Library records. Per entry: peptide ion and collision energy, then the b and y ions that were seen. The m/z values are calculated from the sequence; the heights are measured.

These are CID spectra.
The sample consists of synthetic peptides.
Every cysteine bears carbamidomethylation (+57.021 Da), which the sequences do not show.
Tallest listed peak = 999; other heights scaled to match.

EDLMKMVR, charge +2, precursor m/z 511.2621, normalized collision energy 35
m/z 175.12 intensité 999 = y1
m/z 274.19 intensité 333 = y2
m/z 358.16 intensité 166 = b3
m/z 374.67 intensité 166 = b6(2+)
m/z 389.23 intensité 833 = y6(2+)
m/z 405.23 intensité 333 = y3
m/z 446.74 intensité 333 = y7(2+)
m/z 489.20 intensité 833 = b4
m/z 533.32 intensité 500 = y4
m/z 664.36 intensité 333 = y5
m/z 748.34 intensité 333 = b6
m/z 847.41 intensité 833 = b7

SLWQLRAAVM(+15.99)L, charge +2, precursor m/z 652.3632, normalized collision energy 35
m/z 279.14 intensité 380 = y2
m/z 378.21 intensité 260 = y3
m/z 387.20 intensité 40 = b3
m/z 449.24 intensité 40 = y4
m/z 463.76 intensité 10 = b8(2+)
m/z 513.30 intensité 70 = b9(2+)
m/z 515.26 intensité 50 = b4
m/z 520.28 intensité 120 = y5
m/z 552.31 intensité 440 = y9(2+)
m/z 586.82 intensité 999 = b10(2+)
m/z 608.85 intensité 20 = y10(2+)
m/z 628.35 intensité 90 = b5
m/z 676.38 intensité 210 = y6
m/z 784.45 intensité 170 = b6
m/z 789.47 intensité 140 = y7
m/z 855.48 intensité 100 = b7
m/z 917.52 intensité 100 = y8
m/z 926.52 intensité 450 = b8
m/z 1025.59 intensité 699 = b9
m/z 1103.60 intensité 40 = y9
m/z 1172.62 intensité 10 = b10

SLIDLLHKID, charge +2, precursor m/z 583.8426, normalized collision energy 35
m/z 201.12 intensité 226 = b2
m/z 247.13 intensité 193 = y2
m/z 314.21 intensité 81 = b3
m/z 369.73 intensité 48 = y6(2+)
m/z 375.22 intensité 306 = y3
m/z 427.24 intensité 97 = y7(2+)
m/z 429.23 intensité 177 = b4
m/z 460.78 intensité 322 = b8(2+)
m/z 483.78 intensité 741 = y8(2+)
m/z 512.28 intensité 500 = y4
m/z 517.32 intensité 999 = b9(2+)
m/z 540.33 intensité 113 = y9(2+)
m/z 542.32 intensité 145 = b5
m/z 625.37 intensité 274 = y5
m/z 655.40 intensité 113 = b6
m/z 738.45 intensité 274 = y6
m/z 792.46 intensité 290 = b7
m/z 853.48 intensité 532 = y7
m/z 920.56 intensité 758 = b8
m/z 966.56 intensité 290 = y8

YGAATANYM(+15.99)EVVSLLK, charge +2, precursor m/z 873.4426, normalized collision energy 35
m/z 260.20 intensité 30 = y2
m/z 292.13 intensité 100 = b3
m/z 363.17 intensité 90 = b4
m/z 373.28 intensité 80 = y3
m/z 460.31 intensité 490 = y4
m/z 464.21 intensité 70 = b5
m/z 535.25 intensité 80 = b6
m/z 549.30 intensité 10 = y9(2+)
m/z 559.38 intensité 250 = y5
m/z 606.32 intensité 30 = y10(2+)
m/z 641.84 intensité 50 = y11(2+)
m/z 649.29 intensité 60 = b7
m/z 658.45 intensité 130 = y6
m/z 692.36 intensité 110 = y12(2+)
m/z 727.88 intensité 130 = y13(2+)
m/z 763.40 intensité 90 = y14(2+)
m/z 787.49 intensité 200 = y7
m/z 791.91 intensité 50 = y15(2+)
m/z 812.36 intensité 70 = b8
m/z 934.53 intensité 490 = y8
m/z 959.39 intensité 40 = b9
m/z 1088.44 intensité 50 = b10
m/z 1097.59 intensité 539 = y9
m/z 1187.50 intensité 130 = b11
m/z 1211.63 intensité 999 = y10
m/z 1282.67 intensité 869 = y11
m/z 1286.57 intensité 210 = b12
m/z 1373.60 intensité 50 = b13
m/z 1383.72 intensité 609 = y12
m/z 1454.76 intensité 80 = y13
m/z 1486.69 intensité 40 = b14
m/z 1582.81 intensité 30 = y15
m/z 1599.77 intensité 40 = b15

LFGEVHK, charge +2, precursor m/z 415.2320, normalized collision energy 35
m/z 147.11 intensité 20 = y1
m/z 261.16 intensité 240 = b2
m/z 284.17 intensité 20 = y2
m/z 285.16 intensité 10 = y5(2+)
m/z 318.18 intensité 20 = b3
m/z 358.69 intensité 160 = y6(2+)
m/z 383.24 intensité 50 = y3
m/z 447.22 intensité 10 = b4
m/z 512.28 intensité 10 = y4
m/z 569.30 intensité 999 = y5
m/z 683.35 intensité 80 = b6
m/z 716.37 intensité 160 = y6

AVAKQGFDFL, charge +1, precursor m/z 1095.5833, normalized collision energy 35
m/z 370.24 intensité 60 = b4
m/z 498.30 intensité 420 = b5
m/z 541.27 intensité 40 = y4
m/z 555.32 intensité 110 = b6
m/z 702.39 intensité 330 = b7
m/z 726.35 intensité 290 = y6
m/z 817.42 intensité 999 = b8
m/z 854.44 intensité 609 = y7
m/z 925.48 intensité 719 = y8
m/z 964.49 intensité 989 = b9
m/z 1024.55 intensité 30 = y9

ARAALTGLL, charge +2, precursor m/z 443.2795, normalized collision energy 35
m/z 132.10 intensité 60 = y1
m/z 228.15 intensité 250 = b2
m/z 242.16 intensité 10 = b5(2+)
m/z 245.19 intensité 30 = y2
m/z 302.21 intensité 60 = y3
m/z 321.19 intensité 40 = b7(2+)
m/z 370.22 intensité 30 = b4
m/z 377.73 intensité 999 = b8(2+)
m/z 403.26 intensité 100 = y4
m/z 483.30 intensité 120 = b5
m/z 516.34 intensité 20 = y5
m/z 584.35 intensité 130 = b6
m/z 641.37 intensité 180 = b7
m/z 658.41 intensité 210 = y7
m/z 754.46 intensité 559 = b8

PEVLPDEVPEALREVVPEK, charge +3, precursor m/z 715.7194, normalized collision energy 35
m/z 227.10 intensité 80 = b2
m/z 326.17 intensité 140 = b3
m/z 373.21 intensité 60 = y3
m/z 439.26 intensité 80 = b4
m/z 633.86 intensité 30 = y11(2+)
m/z 683.39 intensité 40 = y12(2+)
m/z 747.91 intensité 50 = y13(2+)
m/z 780.38 intensité 10 = b7
m/z 805.43 intensité 10 = y14(2+)
m/z 853.95 intensité 999 = y15(2+)
m/z 886.98 intensité 40 = b16(2+)
m/z 910.49 intensité 230 = y16(2+)
m/z 960.03 intensité 320 = y17(2+)
m/z 1000.02 intensité 20 = b18(2+)
m/z 1024.55 intensité 50 = y18(2+)
m/z 1266.71 intensité 10 = y11

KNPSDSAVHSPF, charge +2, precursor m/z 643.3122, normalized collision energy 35
m/z 243.15 intensité 80 = b2
m/z 263.14 intensité 490 = y2
m/z 315.15 intensité 10 = b6(2+)
m/z 329.17 intensité 10 = y6(2+)
m/z 340.20 intensité 20 = b3
m/z 350.17 intensité 180 = y3
m/z 350.67 intensité 40 = b7(2+)
m/z 372.69 intensité 10 = y7(2+)
m/z 400.20 intensité 20 = b8(2+)
m/z 427.23 intensité 40 = b4
m/z 468.73 intensité 180 = b9(2+)
m/z 473.72 intensité 20 = y9(2+)
m/z 487.23 intensité 150 = y4
m/z 512.25 intensité 450 = b10(2+)
m/z 522.24 intensité 70 = y10(2+)
m/z 542.26 intensité 290 = b5
m/z 560.77 intensité 120 = b11(2+)
m/z 579.26 intensité 390 = y11(2+)
m/z 586.30 intensité 120 = y5
m/z 629.29 intensité 120 = b6
m/z 657.34 intensité 40 = y6
m/z 700.33 intensité 70 = b7
m/z 744.37 intensité 220 = y7
m/z 799.39 intensité 270 = b8
m/z 859.39 intensité 80 = y8
m/z 936.45 intensité 440 = b9
m/z 946.43 intensité 30 = y9
m/z 1023.49 intensité 999 = b10
m/z 1043.48 intensité 579 = y10
m/z 1157.52 intensité 210 = y11

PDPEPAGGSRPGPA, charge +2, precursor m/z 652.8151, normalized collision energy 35
m/z 213.09 intensité 50 = b2
m/z 341.18 intensité 60 = y4
m/z 385.20 intensité 10 = y9(2+)
m/z 433.73 intensité 330 = y10(2+)
m/z 439.18 intensité 160 = b4
m/z 482.73 intensité 10 = b10(2+)
m/z 497.28 intensité 20 = y5
m/z 498.25 intensité 10 = y11(2+)
m/z 531.25 intensité 20 = b11(2+)
m/z 546.78 intensité 999 = y12(2+)
m/z 584.32 intensité 50 = y6
m/z 604.29 intensité 160 = y13(2+)
m/z 607.27 intensité 120 = b6
m/z 608.29 intensité 80 = b13(2+)
m/z 641.34 intensité 90 = y7
m/z 698.36 intensité 110 = y8
m/z 769.40 intensité 50 = y9
m/z 866.45 intensité 779 = y10
m/z 964.45 intensité 40 = b10
m/z 995.49 intensité 30 = y11
m/z 1061.50 intensité 10 = b11
m/z 1092.54 intensité 90 = y12
m/z 1207.57 intensité 10 = y13

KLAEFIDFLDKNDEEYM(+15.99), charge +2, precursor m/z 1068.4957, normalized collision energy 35
m/z 313.22 intensité 11 = b3
m/z 329.12 intensité 54 = y2
m/z 442.27 intensité 33 = b4
m/z 458.16 intensité 22 = y3
m/z 482.76 intensité 22 = b8(2+)
m/z 539.30 intensité 11 = b9(2+)
m/z 586.74 intensité 11 = y9(2+)
m/z 587.20 intensité 22 = y4
m/z 589.33 intensité 54 = b5
m/z 660.28 intensité 11 = y10(2+)
m/z 660.86 intensité 22 = b11(2+)
m/z 702.23 intensité 163 = y5
m/z 717.89 intensité 22 = b12(2+)
m/z 774.33 intensité 54 = y12(2+)
m/z 775.40 intensité 65 = b13(2+)
m/z 816.27 intensité 65 = y6
m/z 817.45 intensité 282 = b7
m/z 839.92 intensité 76 = b14(2+)
m/z 847.87 intensité 54 = y13(2+)
m/z 904.44 intensité 174 = b15(2+)
m/z 912.39 intensité 43 = y14(2+)
m/z 944.37 intensité 217 = y7
m/z 947.91 intensité 22 = y15(2+)
m/z 964.51 intensité 141 = b8
m/z 985.97 intensité 999 = b16(2+)
m/z 1004.45 intensité 434 = y16(2+)
m/z 1059.39 intensité 195 = y8
m/z 1077.60 intensité 130 = b9
m/z 1172.48 intensité 119 = y9
m/z 1192.62 intensité 261 = b10
m/z 1319.55 intensité 217 = y10
m/z 1320.72 intensité 185 = b11
m/z 1434.57 intensité 174 = y11
m/z 1547.66 intensité 54 = y12
m/z 1549.79 intensité 141 = b13
m/z 1678.83 intensité 76 = b14
m/z 1694.73 intensité 65 = y13
m/z 1807.87 intensité 130 = b15
m/z 1823.77 intensité 22 = y14
m/z 1894.81 intensité 22 = y15
m/z 1970.94 intensité 11 = b16

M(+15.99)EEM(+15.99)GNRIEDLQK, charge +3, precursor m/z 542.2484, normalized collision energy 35
m/z 277.09 intensité 62 = b2
m/z 388.26 intensité 219 = y3
m/z 406.13 intensité 62 = b3
m/z 451.26 intensité 62 = y7(2+)
m/z 497.21 intensité 125 = b8(2+)
m/z 503.28 intensité 62 = y4
m/z 508.28 intensité 62 = y8(2+)
m/z 536.79 intensité 156 = y9(2+)
m/z 610.18 intensité 531 = b5
m/z 619.24 intensité 187 = b10(2+)
m/z 632.33 intensité 125 = y5
m/z 674.83 intensité 999 = y11(2+)
m/z 675.79 intensité 156 = b11(2+)
m/z 739.82 intensité 281 = b12(2+)
m/z 745.41 intensité 94 = y6

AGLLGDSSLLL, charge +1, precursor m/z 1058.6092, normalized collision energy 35
m/z 527.28 intensité 50 = b6
m/z 614.31 intensité 40 = b7
m/z 647.36 intensité 20 = y6
m/z 701.35 intensité 70 = b8
m/z 704.38 intensité 40 = y7
m/z 814.43 intensité 529 = b9
m/z 817.47 intensité 50 = y8
m/z 927.51 intensité 999 = b10
m/z 930.55 intensité 20 = y9
m/z 987.57 intensité 10 = y10

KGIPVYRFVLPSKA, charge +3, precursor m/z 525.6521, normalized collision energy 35
m/z 218.15 intensité 30 = y2
m/z 299.21 intensité 60 = b3
m/z 305.18 intensité 20 = y3
m/z 329.70 intensité 30 = b6(2+)
m/z 396.26 intensité 20 = b4
m/z 402.23 intensité 90 = y4
m/z 407.75 intensité 30 = b7(2+)
m/z 459.28 intensité 50 = y8(2+)
m/z 481.28 intensité 140 = b8(2+)
m/z 495.33 intensité 100 = b5
m/z 515.32 intensité 70 = y5
m/z 530.82 intensité 40 = b9(2+)
m/z 540.81 intensité 20 = y9(2+)
m/z 587.36 intensité 230 = b10(2+)
m/z 590.35 intensité 40 = y10(2+)
m/z 614.39 intensité 30 = y6
m/z 635.89 intensité 140 = b11(2+)
m/z 638.87 intensité 999 = y11(2+)
m/z 658.39 intensité 30 = b6
m/z 679.40 intensité 639 = b12(2+)
m/z 695.42 intensité 140 = y12(2+)
m/z 723.93 intensité 929 = y13(2+)
m/z 743.45 intensité 190 = b13(2+)
m/z 761.46 intensité 20 = y7
m/z 1060.63 intensité 30 = b9